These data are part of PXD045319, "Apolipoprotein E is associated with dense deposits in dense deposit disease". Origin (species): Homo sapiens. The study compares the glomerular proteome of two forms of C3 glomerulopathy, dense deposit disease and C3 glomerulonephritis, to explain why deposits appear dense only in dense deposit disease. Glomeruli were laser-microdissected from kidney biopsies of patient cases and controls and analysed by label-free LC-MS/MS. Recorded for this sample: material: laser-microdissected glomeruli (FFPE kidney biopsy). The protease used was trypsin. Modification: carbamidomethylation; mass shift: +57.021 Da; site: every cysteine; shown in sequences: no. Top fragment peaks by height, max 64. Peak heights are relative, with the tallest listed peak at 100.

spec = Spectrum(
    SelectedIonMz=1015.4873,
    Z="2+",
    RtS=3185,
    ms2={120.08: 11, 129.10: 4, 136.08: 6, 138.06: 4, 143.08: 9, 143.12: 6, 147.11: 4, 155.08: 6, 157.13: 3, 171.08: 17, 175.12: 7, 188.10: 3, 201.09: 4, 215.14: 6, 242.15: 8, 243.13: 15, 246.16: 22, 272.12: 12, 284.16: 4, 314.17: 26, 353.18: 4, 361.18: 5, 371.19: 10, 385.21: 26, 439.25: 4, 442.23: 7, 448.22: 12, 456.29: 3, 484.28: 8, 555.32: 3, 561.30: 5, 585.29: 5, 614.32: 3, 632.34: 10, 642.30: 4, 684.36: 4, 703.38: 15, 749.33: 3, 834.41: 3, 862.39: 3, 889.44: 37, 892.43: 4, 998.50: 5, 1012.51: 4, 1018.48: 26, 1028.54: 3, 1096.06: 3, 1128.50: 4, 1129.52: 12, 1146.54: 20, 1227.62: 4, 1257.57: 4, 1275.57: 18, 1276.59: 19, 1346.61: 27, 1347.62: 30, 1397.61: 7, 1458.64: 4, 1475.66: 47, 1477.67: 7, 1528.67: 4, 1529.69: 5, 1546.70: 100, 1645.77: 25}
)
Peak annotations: y1+ (175.12), y2+ (246.16), y3+ (361.18), y4+ (448.22), y5+ (561.30), y6+ (632.34), y7+ (703.38), y9+ (889.44), y10+ (1018.48), y11+ (1146.54), y12+ (1275.57), y13+ (1346.61), y14+ (1475.66), y15+ (1546.70), y16+ (1645.77), b2+ (243.13), b3+ (314.17), b4+ (385.21), b5+ (484.28), b6+ (555.32), b7+ (684.36), b10+ (1012.51), y6-H2O+ (614.32), y11-NH3+ (1129.52), y12-H2O+ (1257.57), y14-NH3+ (1458.64), y15-H2O+ (1528.67), y15-NH3+ (1529.69), a2+ (215.14), internal AA (143.08), internal EA (201.09), internal AAV (242.15), internal EAA (272.12), internal EAAV (371.19), y13+ M+1 (1347.62)
Top candidate: LEAAVAEAEQQ(deam)GEAALSDAR
ID confidence: 99%
Modifications: deamidation on Q11
Elemental formula: C83H136N24O35
Matched intensity: 78%
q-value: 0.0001
Protein match: Keratin, type II cuticular Hb5 (KRT85, P78386)
Measured neutral mass: 2028.960 Da
Residues whose order the peaks leave open: L1-E2, G12-E13